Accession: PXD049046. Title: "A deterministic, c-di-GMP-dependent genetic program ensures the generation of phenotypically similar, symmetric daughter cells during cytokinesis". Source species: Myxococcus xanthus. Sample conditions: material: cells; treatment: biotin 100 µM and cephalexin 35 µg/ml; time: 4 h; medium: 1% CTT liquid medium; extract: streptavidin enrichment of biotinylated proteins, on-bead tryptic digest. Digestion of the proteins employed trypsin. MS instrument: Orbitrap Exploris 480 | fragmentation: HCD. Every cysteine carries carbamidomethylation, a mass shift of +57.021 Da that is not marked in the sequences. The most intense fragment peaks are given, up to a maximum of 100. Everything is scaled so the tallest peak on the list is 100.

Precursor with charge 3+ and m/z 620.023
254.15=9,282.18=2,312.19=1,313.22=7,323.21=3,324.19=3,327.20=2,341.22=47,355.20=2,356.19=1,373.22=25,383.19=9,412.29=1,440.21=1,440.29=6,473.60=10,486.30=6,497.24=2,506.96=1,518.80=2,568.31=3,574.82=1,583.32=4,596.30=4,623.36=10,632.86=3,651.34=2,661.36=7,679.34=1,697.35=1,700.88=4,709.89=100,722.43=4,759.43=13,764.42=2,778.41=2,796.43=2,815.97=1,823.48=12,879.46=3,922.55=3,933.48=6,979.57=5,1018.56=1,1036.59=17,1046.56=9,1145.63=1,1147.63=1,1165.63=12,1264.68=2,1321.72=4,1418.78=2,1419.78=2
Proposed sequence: NLLVPGVEGGVTVHIPTR - 99%
Modified residues: none; Elemental formula: C83H140N24O24; Monoisotopic mass: 1857.0472 Da; Order taken from the database: N1-L2, P16-R18
Ion assignments:
y14++	709.89
b3	341.22
y3	373.22
y10	1036.59
y15++	759.43
y7	823.48
y11	1165.63
y5	623.36
internal-PGVE	383.19
internal-VPG	254.15
a3	313.22
y13++	661.36
b4	440.29
y4	486.30
y9	979.57
y6	722.43
y14-H2O++	700.88
y13	1321.72
y11++	583.32
y12++	632.86
y8	922.55
b3-NH3	324.19
b3-H2O	323.21
y10++	518.80
internal-PGVEGG	497.24
y14 isotope	1419.78
y14	1418.78
b11-NH3	1018.56
y16++	815.97
internal-PGVEG	440.21
y11-H2O	1147.63
y3-NH3	356.19
y5++	312.19
a4	412.29